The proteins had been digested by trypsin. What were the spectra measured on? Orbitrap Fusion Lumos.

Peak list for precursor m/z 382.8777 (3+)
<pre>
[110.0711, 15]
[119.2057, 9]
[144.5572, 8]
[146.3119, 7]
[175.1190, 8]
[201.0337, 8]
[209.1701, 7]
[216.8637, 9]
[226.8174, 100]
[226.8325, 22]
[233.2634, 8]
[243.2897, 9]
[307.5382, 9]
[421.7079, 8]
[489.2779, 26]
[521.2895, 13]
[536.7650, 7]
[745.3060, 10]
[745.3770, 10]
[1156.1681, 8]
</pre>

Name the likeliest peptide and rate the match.
1. [TMTpro]-TDHSNIR (good, 95%)

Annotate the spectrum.
Imm-H = 110.0711, y1 = 175.1190, b5-NH3++ = 421.7079, y4 = 489.2779, b2 = 521.2895, b4 = 745.3770

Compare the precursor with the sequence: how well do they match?
Calculated m/z: 382.8777; error: -0.1 ppm.